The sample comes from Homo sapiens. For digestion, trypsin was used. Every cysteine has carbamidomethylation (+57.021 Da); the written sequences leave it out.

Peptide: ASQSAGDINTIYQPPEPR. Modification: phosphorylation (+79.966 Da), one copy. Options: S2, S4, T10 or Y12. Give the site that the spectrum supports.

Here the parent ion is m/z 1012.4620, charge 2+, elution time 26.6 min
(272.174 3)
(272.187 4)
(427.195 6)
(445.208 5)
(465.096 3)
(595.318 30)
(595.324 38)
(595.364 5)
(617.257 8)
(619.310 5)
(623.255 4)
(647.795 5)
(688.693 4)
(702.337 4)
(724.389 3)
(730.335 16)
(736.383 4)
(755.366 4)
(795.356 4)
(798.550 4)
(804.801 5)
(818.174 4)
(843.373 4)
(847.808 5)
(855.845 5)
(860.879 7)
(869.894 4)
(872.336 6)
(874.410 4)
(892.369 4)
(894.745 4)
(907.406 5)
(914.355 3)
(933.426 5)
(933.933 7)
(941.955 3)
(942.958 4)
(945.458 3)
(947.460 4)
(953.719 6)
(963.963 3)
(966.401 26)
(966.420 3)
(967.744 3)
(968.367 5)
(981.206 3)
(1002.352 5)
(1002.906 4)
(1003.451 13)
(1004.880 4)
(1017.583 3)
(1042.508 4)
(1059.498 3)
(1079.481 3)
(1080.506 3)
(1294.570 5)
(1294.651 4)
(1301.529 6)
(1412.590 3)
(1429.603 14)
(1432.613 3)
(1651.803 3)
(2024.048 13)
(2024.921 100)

For y7 at 966.401 and y8 at 1079.481, Y12 gives a match and placement on T10 gives none. Agreement with b7 at 617.257, b8 at 730.335 and y7 at 966.401 is found for Y12 but not for S4. The ions b7 at 617.257, b8 at 730.335 and y7 at 966.401 fit Y12 and not S2. It is on Y12, making the peptide ASQSAGDINTIY(+79.97)QPPEPR.

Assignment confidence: 0.99
Assignments: y2 (272.174) | b5-18 (427.195) | b5 (445.208) | y5 (595.318) | b7 (617.257) | y10(2+) (647.795) | a8 (702.337) | b8 (730.335) | y15-17(2+) (860.879) | y16(2+) (933.426) | y16(2+) isotope (933.933) | y7 (966.401) | prec-18(2+) (1003.451) | y8 (1079.481) | y10 (1294.570) | b12 (1301.529) | b13-17 (1412.590) | b13 (1429.603)